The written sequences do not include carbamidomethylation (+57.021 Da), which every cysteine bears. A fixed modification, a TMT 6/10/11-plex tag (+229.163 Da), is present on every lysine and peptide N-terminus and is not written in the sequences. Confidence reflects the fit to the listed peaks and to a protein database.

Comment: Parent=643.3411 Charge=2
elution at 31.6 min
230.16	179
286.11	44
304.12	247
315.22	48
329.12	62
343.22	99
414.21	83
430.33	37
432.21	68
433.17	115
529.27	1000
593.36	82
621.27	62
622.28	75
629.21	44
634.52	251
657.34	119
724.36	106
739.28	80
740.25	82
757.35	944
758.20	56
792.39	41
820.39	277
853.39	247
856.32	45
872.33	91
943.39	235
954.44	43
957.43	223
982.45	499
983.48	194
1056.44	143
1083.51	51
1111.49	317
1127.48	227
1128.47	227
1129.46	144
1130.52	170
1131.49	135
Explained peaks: b3 (529.27); y5 (757.35); b7 (1111.49); b5 (820.39); p-H2O 2+ (634.52); y7 (943.39); b6 (983.48); b4 (657.34); b1 (343.22); y6 (872.33); b2 (414.21); y5-NH3 (740.25); y5-H2O (739.28); y5 13C (758.20); a7 (1083.51); a1 (315.22); y4 (629.21); y2-NH3 (286.11); a5 (792.39)
Proposed sequence: LADQYYQR, 99%
Modifications: only the fixed ones; Elemental formula: C55[13C]4H89N14[15N]O17; Precursor error: +0.9 ppm; Share of listed intensity explained: 56%; Bond coverage: 7 of 7; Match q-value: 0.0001; From protein: Centrosomal protein POC5 (POC5, Q8NA72); Species: Homo sapiens; Precursor neutral mass: 1284.668 Da; Stretches of unproven order: none

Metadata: The material is from Homo sapiens. Sample conditions: run type: fraction series; strain: Jurkat; material: cells; health: T-cell acute lymphoblastic leukemia cell line; time: 4 hours; tmt channels: vehicle (DMSO) x3, ALV1 1 µM, ALV2 1 µM; fraction: 6. Proteolysis was carried out with trypsin. Note that the data were acquired on Orbitrap Fusion Lumos with CID fragmentation. Fragment masses are of low resolution, good to about 0.5 m/z.